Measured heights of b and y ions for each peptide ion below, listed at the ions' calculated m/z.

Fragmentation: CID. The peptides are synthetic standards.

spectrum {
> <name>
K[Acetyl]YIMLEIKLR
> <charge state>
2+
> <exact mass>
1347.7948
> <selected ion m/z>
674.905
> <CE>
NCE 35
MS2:
288.203: 10 (y2), 334.176: 32 (b2), 386.258: 2 (y6++), 410.717: 2 (b6++), 416.298: 21 (y3)
447.260: 53 (b3), 451.778: 3 (y7++), 467.259: 2 (b7++), 508.320: 9 (y8++), 529.382: 31 (y4)
531.307: 5 (b8++), 578.301: 12 (b4), 587.849: 9 (b9++), 589.852: 12 (y9++), 658.425: 62 (y5)
691.385: 8 (b5), 771.509: 51 (y6), 820.427: 18 (b6), 902.549: 100 (y7), 933.511: 13 (b7)
1015.633: 98 (y8), 1061.606: 4 (b8), 1174.690: 18 (b9), 1178.697: 8 (y9)
}

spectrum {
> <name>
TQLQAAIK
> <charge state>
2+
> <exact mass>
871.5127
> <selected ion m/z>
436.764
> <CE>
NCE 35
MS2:
147.113: 4 (y1), 230.114: 49 (b2), 260.197: 4 (y2), 322.211: 2 (y6++), 331.234: 3 (y3)
343.198: 10 (b3), 386.240: 5 (y7++), 402.271: 8 (y4), 471.256: 2 (b4), 530.330: 24 (y5)
542.293: 1 (b5), 613.330: 3 (b6), 643.414: 100 (y6), 726.414: 7 (b7), 771.472: 1 (y7)
}

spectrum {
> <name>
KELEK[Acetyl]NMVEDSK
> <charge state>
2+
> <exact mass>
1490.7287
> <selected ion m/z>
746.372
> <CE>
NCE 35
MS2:
234.145: 23 (y2), 258.145: 4 (b2), 349.172: 14 (y3), 354.665: 3 (y6++), 371.229: 5 (b3)
478.214: 20 (y4), 500.271: 9 (b4), 561.261: 1 (y9++), 577.283: 18 (y5), 617.803: 4 (y10++)
670.377: 14 (b5), 673.319: 3 (b11++), 682.324: 6 (y11++), 708.323: 14 (y6), 784.420: 6 (b6)
822.366: 33 (y7), 915.460: 14 (b7), 992.472: 42 (y8), 1014.529: 32 (b8), 1121.514: 23 (y9)
1143.571: 28 (b9), 1234.598: 45 (y10), 1258.598: 100 (b10), 1345.630: 21 (b11), 1363.641: 39 (y11)
}

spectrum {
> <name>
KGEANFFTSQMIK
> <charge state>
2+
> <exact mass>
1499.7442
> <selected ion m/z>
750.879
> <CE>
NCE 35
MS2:
260.197: 3 (y2), 315.166: 1 (b3), 354.191: 2 (y6++), 391.237: 6 (y3), 448.219: 1 (b8++)
491.735: 1 (b9++), 500.246: 14 (b5), 501.260: 2 (y8++), 519.296: 5 (y4), 555.764: 2 (b10++)
558.281: 3 (y9++), 593.800: 1 (y10++), 606.328: 13 (y5), 621.285: 3 (b11++), 647.315: 24 (b6)
658.321: 2 (y11++), 677.827: 100 (b12++), 686.832: 3 (y12++), 707.376: 31 (y6), 794.383: 17 (b7)
854.444: 39 (y7), 895.431: 8 (b8), 982.463: 5 (b9), 1001.512: 31 (y8), 1110.521: 5 (b10)
1241.562: 7 (b11), 1354.646: 9 (b12)
}

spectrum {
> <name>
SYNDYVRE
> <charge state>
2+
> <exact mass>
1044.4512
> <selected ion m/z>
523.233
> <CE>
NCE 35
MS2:
251.103: 30 (b2), 304.162: 36 (y2), 365.146: 3 (b3), 398.185: 9 (y6++), 403.230: 26 (y3)
449.706: 18 (b7++), 479.717: 3 (y7++), 480.173: 22 (b4), 566.293: 19 (y4), 643.236: 7 (b5)
681.320: 25 (y5), 742.304: 11 (b6), 795.363: 100 (y6), 898.405: 12 (b7)
}

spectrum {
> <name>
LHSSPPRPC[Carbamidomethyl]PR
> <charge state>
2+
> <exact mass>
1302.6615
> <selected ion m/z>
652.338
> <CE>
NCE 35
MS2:
251.150: 100 (b2), 272.172: 7 (y2), 338.182: 21 (b3), 343.182: 3 (y5++), 425.214: 3 (b4)
432.202: 7 (y3), 440.235: 55 (y7++), 483.751: 17 (y8++), 516.756: 14 (b9++), 527.267: 38 (y9++)
529.255: 79 (y4), 595.796: 48 (y10++), 685.356: 7 (y5), 775.421: 45 (b7), 782.409: 14 (y6)
879.462: 28 (y7), 966.494: 10 (y8), 1032.504: 7 (b9), 1053.526: 17 (y9), 1129.557: 21 (b10)
1190.585: 3 (y10)
}

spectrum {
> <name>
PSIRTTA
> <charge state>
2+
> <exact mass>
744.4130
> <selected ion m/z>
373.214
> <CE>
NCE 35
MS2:
185.092: 26 (b2), 191.103: 3 (y2), 227.642: 3 (b4++), 278.166: 3 (b5++), 281.171: 1 (y5++)
292.150: 3 (y3), 298.176: 7 (b3), 324.687: 2 (y6++), 328.690: 44 (b6++), 448.251: 28 (y4)
454.277: 7 (b4), 555.325: 5 (b5), 561.336: 84 (y5), 648.367: 100 (y6), 656.373: 7 (b6)
}

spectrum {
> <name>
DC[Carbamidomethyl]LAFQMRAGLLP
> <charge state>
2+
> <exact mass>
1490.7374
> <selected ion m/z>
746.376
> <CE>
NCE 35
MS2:
229.155: 2 (y2), 276.065: 1 (b2), 313.703: 1 (y6++), 342.239: 2 (y3), 389.149: 2 (b3)
443.252: 1 (y8++), 460.186: 3 (b4), 470.297: 3 (y5), 511.731: 2 (b8++), 547.250: 2 (b9++)
552.305: 2 (y10++), 575.760: 4 (b10++), 607.254: 4 (b5), 608.847: 4 (y11++), 626.398: 7 (y6)
632.302: 35 (b11++), 688.844: 100 (b12++), 735.313: 6 (b6), 757.439: 3 (y7), 866.354: 6 (b7)
885.497: 4 (y8), 1022.455: 5 (b8), 1032.566: 6 (y9), 1093.492: 2 (b9), 1103.603: 2 (y10)
1150.513: 2 (b10), 1263.597: 12 (b11), 1376.681: 5 (b12)
}

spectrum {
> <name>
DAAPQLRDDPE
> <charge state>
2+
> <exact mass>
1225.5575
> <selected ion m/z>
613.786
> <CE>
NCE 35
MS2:
187.071: 2 (b2), 245.113: 15 (y2), 258.108: 4 (b3), 360.140: 2 (y3), 475.167: 2 (y4)
483.220: 2 (b5), 485.235: 100 (y8++), 520.754: 26 (y9++), 540.259: 8 (b10++), 556.273: 3 (y10++)
596.304: 13 (b6), 631.268: 5 (y5), 744.352: 3 (y6), 752.405: 2 (b7), 867.432: 2 (b8)
969.464: 21 (y8), 982.459: 27 (b9), 1040.501: 1 (y9), 1079.512: 1 (b10)
}

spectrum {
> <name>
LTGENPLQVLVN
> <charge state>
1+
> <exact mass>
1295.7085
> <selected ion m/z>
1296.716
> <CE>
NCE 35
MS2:
782.477: 9 (y7), 853.441: 13 (b8), 952.510: 100 (b9), 1065.594: 69 (b10), 1164.662: 73 (b11)
}

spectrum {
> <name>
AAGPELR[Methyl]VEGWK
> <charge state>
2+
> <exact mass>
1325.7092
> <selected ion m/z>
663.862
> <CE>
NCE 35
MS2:
200.103: 1 (b3), 333.192: 7 (y2), 355.203: 4 (b7++), 390.214: 25 (y3), 404.737: 1 (b8++)
426.198: 4 (b5), 451.266: 5 (y7++), 469.259: 2 (b9++), 497.769: 2 (b10++), 515.788: 3 (y8++)
519.256: 10 (y4), 539.282: 3 (b6), 564.314: 35 (y9++), 590.809: 8 (b11++), 592.825: 100 (y10++)
618.325: 10 (y5), 628.343: 20 (y11++), 709.399: 5 (b7), 788.441: 8 (y6), 808.468: 6 (b8)
901.525: 19 (y7), 937.510: 48 (b9), 994.532: 14 (b10), 1030.568: 2 (y8), 1127.621: 4 (y9)
1180.611: 33 (b11), 1184.642: 6 (y10)
}